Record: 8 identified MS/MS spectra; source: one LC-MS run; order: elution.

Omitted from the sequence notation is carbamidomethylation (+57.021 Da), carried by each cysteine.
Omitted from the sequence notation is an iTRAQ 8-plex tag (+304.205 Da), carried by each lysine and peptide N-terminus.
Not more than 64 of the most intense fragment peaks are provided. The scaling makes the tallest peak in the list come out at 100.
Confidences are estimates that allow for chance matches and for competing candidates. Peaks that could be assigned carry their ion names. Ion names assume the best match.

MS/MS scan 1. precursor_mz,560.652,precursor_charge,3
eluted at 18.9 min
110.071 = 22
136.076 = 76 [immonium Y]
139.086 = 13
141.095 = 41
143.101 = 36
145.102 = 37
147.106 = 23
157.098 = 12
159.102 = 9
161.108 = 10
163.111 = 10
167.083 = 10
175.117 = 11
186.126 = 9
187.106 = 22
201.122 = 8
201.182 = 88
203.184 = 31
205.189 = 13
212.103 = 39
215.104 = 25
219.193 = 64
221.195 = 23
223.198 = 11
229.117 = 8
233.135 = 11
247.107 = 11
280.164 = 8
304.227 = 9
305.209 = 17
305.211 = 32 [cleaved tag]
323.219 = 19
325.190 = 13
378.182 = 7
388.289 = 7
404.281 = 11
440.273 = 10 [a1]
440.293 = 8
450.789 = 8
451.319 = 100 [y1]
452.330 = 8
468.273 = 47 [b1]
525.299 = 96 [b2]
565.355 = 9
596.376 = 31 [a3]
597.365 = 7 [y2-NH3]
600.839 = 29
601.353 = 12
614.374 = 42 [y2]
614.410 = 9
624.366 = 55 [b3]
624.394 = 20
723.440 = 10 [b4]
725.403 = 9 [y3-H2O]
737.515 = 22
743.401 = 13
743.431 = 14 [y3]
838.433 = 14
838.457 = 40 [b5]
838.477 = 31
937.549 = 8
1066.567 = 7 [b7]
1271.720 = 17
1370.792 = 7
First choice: YGVVDVEYK
Posterior probability: 0.99

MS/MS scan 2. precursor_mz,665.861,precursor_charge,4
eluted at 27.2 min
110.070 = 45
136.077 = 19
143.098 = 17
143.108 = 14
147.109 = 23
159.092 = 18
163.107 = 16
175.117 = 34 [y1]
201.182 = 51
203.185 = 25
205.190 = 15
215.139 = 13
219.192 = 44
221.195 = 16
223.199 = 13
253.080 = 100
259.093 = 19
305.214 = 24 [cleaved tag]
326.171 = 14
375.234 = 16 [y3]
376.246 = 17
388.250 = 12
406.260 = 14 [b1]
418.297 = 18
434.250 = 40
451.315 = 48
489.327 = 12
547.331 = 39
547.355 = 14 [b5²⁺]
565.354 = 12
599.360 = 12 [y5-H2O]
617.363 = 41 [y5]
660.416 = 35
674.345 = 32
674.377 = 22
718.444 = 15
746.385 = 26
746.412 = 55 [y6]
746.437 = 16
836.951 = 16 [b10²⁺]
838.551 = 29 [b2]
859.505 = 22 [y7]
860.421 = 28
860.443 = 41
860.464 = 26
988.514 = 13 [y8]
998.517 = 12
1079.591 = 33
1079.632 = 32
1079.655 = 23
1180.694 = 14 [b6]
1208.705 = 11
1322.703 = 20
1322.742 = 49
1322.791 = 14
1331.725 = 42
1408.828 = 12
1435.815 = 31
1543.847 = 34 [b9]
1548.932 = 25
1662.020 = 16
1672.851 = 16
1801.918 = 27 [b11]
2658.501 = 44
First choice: TKPSASFTDEEIEELTVR
Posterior probability: 0.99

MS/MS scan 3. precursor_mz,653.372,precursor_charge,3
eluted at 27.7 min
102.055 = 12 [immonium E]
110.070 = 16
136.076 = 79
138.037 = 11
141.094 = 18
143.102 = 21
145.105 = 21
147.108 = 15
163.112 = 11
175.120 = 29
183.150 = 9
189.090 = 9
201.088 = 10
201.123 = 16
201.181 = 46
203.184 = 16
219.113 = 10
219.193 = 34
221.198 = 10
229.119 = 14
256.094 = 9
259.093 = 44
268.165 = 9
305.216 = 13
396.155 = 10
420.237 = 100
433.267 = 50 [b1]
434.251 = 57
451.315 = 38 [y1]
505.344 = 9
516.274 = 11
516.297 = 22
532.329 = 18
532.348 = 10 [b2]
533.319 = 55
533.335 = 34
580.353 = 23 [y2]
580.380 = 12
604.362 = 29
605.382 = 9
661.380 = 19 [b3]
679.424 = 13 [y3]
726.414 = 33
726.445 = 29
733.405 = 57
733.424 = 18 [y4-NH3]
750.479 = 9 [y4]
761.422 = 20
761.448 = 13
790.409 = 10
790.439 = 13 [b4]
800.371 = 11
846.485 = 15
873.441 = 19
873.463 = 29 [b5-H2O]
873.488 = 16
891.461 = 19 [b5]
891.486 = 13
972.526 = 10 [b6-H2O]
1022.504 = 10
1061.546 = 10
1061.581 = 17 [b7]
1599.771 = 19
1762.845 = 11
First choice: QVEETVAFAVEK
Posterior probability: 0.99
Apparently also in the isolation window: DIAELYGSESSLEAIEEHRR (4+), giving y1 175.12, b2 533.32, b3 604.36, b4 733.41, b5 846.49, y14 1599.77

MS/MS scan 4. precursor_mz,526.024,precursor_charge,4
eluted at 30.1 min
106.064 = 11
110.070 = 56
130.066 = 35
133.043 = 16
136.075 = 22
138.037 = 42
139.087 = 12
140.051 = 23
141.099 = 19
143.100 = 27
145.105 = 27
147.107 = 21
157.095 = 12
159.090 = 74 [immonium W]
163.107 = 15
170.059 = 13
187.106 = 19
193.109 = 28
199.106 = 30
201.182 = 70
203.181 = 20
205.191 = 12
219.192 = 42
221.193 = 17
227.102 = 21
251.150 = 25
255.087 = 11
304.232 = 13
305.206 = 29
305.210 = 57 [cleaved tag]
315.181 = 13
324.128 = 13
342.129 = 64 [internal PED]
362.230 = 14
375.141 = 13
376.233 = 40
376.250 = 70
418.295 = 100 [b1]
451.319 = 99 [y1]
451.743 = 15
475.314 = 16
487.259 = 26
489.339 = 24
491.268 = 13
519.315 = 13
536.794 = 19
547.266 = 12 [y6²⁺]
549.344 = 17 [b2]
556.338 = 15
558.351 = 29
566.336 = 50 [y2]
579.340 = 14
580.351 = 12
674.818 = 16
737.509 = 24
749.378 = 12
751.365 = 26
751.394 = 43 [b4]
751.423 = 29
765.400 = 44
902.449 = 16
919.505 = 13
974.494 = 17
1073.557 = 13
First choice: IMSDVSAPEDWDK
Posterior probability: 0.99

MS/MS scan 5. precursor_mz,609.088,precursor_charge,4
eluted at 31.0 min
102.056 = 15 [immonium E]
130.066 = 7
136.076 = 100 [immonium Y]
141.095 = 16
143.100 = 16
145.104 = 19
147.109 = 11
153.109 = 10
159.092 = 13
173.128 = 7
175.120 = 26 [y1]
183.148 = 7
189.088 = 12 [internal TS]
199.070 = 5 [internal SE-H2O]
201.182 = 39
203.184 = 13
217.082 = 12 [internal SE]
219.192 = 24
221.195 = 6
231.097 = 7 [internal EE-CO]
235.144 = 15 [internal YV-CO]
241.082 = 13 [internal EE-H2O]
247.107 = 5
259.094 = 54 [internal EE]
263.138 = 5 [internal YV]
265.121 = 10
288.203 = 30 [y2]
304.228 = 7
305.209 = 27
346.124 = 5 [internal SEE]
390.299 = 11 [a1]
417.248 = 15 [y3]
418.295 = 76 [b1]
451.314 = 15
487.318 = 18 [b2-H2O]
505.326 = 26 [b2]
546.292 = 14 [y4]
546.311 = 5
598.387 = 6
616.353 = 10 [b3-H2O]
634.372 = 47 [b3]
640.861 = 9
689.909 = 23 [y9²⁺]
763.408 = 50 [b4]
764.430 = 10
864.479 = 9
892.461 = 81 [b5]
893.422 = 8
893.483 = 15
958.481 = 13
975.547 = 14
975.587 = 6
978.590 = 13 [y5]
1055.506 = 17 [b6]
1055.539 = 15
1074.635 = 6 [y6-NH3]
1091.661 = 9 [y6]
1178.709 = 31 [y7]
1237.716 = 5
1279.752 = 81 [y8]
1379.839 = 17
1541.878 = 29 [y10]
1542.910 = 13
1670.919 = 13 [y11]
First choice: ISEEEYVTSIKEEIR
Posterior probability: 0.99

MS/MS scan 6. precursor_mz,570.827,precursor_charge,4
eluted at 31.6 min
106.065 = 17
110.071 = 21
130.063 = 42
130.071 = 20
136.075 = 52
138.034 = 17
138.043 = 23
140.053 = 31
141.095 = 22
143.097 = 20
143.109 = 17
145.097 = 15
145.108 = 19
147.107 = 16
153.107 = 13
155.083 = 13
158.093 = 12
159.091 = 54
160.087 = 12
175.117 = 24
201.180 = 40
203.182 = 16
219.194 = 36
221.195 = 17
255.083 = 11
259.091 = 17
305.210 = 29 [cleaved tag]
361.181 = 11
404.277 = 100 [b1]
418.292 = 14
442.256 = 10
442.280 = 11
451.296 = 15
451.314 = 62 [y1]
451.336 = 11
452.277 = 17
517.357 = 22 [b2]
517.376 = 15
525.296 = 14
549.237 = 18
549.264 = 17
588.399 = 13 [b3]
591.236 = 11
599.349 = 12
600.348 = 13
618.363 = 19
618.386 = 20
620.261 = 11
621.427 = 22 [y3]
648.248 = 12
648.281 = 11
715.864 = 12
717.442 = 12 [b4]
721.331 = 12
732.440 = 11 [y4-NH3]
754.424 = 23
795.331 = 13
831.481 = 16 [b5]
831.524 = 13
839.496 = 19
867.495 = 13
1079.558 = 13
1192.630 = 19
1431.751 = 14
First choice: VIAENLSEEEIQGLK
Posterior probability: 0.99

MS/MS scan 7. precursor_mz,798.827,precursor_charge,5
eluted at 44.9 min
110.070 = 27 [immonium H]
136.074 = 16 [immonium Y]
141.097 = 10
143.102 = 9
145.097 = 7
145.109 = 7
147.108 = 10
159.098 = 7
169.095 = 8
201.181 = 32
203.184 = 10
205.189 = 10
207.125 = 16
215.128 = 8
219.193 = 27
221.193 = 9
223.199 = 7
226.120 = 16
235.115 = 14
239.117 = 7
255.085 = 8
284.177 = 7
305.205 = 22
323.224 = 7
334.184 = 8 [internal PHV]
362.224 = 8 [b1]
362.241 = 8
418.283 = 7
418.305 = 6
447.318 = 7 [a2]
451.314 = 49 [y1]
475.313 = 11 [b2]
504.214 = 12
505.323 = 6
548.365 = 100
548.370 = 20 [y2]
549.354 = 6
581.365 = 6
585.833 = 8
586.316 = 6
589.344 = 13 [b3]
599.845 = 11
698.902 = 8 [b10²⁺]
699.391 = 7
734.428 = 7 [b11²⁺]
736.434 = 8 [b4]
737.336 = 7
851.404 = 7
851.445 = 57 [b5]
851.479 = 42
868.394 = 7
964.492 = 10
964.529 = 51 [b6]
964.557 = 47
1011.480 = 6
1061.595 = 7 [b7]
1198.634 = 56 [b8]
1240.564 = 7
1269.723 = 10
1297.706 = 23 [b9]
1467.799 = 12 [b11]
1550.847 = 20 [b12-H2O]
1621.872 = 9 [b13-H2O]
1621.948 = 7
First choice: GINFDLPHVVATAPQYDGITHVGGDMFVSVPK
Posterior probability: 0.90

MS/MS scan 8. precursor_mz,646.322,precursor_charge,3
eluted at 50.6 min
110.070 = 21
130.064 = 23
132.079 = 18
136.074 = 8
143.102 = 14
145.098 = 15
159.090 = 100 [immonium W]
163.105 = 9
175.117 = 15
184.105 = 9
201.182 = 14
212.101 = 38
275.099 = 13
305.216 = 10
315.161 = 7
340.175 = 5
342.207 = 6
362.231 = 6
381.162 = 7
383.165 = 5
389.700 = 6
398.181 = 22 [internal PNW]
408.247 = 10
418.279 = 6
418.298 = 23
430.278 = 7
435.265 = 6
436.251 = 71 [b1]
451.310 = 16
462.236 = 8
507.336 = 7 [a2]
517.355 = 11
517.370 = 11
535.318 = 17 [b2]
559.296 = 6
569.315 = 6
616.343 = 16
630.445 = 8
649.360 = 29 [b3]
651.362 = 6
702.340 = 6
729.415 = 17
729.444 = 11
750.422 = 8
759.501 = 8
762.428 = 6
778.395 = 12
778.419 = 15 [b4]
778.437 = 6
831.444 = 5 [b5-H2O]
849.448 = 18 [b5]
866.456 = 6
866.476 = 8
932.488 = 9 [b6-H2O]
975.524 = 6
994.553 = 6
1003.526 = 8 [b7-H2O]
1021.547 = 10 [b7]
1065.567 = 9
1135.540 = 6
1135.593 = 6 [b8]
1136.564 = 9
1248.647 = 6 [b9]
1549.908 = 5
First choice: MVNEATANIPNWWS
Posterior probability: 0.99

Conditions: Biological source: Arachis hypogaea. Recorded for this sample: run type: fraction series; material: shell; extract: high-pH reversed-phase peptide fraction; itraq channels: mixed treatment conditions. Digestion was done with trypsin. Instrument of acquisition: TripleTOF 5600.